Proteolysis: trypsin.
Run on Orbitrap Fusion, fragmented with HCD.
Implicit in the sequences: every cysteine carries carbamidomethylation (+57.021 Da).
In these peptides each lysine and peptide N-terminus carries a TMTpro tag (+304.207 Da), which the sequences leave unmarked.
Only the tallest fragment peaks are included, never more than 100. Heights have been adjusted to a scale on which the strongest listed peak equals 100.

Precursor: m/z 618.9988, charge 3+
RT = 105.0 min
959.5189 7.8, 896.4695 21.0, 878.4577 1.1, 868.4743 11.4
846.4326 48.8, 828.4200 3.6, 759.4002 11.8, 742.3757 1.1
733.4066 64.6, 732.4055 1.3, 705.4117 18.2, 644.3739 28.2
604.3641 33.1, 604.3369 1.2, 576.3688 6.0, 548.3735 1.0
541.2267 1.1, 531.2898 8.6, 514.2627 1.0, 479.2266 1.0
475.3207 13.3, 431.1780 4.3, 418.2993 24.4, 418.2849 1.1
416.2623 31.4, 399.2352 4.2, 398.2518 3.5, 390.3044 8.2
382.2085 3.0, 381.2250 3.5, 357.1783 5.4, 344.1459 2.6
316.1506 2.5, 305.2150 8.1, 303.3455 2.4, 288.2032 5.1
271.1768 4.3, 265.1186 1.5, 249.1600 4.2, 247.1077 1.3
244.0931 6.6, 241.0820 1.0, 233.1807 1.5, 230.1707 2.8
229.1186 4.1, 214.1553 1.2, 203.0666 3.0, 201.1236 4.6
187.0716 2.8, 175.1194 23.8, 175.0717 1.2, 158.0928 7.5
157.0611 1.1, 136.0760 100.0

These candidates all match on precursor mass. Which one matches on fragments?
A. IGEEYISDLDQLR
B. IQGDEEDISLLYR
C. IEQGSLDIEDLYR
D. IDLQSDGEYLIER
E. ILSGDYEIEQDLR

IGEEYISDLDQLR, candidate A.

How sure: 0.99
Assignments:
136.0760,immonium Y
158.0928,y1-NH3
175.0717,int SD-CO
175.1194,y1
187.0716,int GE
201.1236,int IS
203.0666,int SD
229.1186,int DL
244.0931,int DQ
271.1768,y2-NH3
288.2032,y2
305.2150,intact tag
316.1506,int ISD
344.1459,int DLD
357.1783,int LDQ
390.3044,a1
398.2518,y3-H2O
399.2352,y3-NH3
416.2623,y3
418.2993,b1
431.1780,int SDLD
475.3207,b2
514.2627,y4-NH3
531.2898,y4
576.3688,a3
604.3641,b3
644.3739,y5
705.4117,a4
733.4066,b4
742.3757,y6-NH3
759.4002,y6
828.4200,y7-H2O
846.4326,y7
868.4743,a5
878.4577,b5-H2O
896.4695,b5
959.5189,y8